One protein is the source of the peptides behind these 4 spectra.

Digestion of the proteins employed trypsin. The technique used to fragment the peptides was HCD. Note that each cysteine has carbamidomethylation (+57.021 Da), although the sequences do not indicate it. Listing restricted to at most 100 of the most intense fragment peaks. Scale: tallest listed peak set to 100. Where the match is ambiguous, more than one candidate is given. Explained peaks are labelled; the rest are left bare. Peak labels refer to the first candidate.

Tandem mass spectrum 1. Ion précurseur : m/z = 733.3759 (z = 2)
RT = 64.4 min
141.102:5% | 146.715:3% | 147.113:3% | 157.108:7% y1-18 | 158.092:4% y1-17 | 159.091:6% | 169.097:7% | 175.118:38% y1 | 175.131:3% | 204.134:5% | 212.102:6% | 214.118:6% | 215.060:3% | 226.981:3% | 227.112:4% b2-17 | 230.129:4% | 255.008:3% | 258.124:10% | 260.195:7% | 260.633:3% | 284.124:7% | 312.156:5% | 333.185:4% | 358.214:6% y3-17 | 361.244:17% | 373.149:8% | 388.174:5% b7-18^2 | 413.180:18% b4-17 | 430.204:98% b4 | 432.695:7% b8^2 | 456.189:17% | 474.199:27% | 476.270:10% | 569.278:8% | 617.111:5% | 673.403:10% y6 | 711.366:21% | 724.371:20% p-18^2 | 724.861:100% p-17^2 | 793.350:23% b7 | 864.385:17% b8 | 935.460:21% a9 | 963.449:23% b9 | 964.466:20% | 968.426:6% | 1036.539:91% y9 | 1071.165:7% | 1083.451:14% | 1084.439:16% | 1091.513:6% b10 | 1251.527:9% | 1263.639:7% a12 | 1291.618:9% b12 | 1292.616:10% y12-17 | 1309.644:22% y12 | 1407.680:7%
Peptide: RSADFSEAVQTVR (0.99)

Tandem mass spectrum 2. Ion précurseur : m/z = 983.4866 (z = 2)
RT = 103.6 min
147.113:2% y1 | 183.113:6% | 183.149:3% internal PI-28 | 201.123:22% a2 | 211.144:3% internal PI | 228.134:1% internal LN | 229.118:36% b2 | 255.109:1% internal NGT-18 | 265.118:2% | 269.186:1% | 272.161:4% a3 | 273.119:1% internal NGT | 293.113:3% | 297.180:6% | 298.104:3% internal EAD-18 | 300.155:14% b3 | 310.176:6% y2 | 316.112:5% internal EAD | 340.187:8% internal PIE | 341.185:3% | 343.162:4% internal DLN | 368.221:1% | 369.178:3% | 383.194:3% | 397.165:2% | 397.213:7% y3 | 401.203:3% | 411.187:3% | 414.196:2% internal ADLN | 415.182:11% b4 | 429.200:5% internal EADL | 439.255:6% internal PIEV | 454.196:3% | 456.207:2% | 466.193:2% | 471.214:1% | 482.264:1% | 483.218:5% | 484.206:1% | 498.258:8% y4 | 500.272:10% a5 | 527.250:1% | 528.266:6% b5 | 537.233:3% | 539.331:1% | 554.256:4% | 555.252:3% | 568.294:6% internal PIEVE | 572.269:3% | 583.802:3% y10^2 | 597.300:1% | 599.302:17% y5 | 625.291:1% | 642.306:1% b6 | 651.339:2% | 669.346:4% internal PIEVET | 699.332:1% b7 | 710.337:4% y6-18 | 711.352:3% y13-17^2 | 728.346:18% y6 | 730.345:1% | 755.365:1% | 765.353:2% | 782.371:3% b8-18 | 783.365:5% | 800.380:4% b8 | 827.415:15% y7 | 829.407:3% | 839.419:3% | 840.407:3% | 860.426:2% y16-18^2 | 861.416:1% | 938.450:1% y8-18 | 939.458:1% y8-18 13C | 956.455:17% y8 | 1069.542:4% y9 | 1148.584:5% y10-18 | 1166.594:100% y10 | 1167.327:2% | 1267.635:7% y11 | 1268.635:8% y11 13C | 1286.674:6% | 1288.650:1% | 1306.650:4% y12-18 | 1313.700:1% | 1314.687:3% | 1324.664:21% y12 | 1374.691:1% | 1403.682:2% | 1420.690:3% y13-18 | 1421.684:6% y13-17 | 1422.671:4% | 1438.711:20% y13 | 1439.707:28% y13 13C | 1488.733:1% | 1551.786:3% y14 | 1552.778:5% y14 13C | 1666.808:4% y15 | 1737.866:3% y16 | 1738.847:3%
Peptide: VEADLNGTPIEVETTSYK (0.99)

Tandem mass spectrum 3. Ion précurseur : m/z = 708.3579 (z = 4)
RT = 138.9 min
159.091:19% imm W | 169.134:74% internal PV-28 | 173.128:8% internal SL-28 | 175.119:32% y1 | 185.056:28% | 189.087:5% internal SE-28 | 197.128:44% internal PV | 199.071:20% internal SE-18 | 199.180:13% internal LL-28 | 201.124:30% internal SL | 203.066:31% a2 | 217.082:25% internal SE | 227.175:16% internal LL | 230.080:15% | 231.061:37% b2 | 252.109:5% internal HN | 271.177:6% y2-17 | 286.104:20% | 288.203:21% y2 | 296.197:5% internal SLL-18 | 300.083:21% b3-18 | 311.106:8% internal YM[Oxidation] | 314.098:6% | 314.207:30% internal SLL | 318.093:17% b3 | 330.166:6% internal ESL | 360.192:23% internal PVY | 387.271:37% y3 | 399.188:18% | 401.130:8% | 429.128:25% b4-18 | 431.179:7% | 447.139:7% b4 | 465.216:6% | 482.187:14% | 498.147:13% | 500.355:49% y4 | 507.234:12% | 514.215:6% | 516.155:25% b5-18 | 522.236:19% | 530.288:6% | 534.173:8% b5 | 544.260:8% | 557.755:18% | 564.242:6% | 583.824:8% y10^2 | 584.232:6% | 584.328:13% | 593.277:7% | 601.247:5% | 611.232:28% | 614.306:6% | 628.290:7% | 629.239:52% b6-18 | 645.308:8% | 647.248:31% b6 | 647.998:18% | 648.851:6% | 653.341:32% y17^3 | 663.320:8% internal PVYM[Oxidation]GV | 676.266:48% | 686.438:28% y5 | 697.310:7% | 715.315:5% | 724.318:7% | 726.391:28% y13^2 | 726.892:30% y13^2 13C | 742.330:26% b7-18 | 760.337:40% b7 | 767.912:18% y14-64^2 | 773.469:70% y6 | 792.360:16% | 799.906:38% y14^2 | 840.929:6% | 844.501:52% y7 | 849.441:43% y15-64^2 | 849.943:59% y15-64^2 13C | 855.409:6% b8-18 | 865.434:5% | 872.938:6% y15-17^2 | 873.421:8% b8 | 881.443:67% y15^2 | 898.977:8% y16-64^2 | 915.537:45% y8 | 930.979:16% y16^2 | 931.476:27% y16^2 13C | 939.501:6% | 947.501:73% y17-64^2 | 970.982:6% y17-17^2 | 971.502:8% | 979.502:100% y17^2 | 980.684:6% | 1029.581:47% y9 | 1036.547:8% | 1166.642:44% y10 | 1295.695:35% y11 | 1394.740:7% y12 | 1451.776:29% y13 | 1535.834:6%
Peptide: DDSESLLLPVYM[Oxidation]GVEHNAASWLVLR (0.99)

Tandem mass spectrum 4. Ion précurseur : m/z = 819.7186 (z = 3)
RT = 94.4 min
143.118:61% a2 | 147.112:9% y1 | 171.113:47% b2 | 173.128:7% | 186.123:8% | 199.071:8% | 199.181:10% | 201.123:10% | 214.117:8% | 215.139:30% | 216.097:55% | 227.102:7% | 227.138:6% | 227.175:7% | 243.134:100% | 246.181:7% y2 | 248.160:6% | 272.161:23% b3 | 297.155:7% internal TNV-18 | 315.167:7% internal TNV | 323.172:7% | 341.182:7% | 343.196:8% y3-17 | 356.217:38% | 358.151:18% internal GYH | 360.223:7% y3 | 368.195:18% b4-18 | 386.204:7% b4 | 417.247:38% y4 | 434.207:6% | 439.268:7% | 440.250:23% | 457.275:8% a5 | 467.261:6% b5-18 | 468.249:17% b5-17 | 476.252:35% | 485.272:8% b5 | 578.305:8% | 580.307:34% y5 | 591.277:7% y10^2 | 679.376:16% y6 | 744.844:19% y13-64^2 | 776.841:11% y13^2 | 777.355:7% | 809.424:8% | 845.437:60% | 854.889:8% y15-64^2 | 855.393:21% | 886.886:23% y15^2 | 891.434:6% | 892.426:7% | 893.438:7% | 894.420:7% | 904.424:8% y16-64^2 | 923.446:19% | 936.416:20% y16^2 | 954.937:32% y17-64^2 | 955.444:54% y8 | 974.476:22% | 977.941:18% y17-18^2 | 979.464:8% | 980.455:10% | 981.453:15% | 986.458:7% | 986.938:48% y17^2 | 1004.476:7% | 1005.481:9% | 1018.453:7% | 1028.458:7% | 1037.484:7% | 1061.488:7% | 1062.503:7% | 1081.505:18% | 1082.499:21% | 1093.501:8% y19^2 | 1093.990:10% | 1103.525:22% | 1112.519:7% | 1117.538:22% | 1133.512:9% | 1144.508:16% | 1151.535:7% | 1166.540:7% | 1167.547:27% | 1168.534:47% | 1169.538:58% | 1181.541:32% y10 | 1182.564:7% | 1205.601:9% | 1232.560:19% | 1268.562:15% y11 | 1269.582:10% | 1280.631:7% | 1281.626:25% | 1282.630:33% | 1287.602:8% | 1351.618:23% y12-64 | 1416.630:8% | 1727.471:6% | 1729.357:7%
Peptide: GLTNVTVGYHM[Oxidation]SPEM[Oxidation]EVYGNVK (0.99)

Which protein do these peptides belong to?
Major outer membrane protein (Bd0427, Q6MQN4, Bdellovibrio bacteriovorus).

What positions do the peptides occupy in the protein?
RSADFSEAVQTVR (89-101), GLTNVTVGYHMSPEMEVYGNVK (191-212), VEADLNGTPIEVETTSYK (216-233), DDSESLLLPVYMGVEHNAASWLVLR (261-285).

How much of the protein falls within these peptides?
In residues: 78 of 353, or 22%.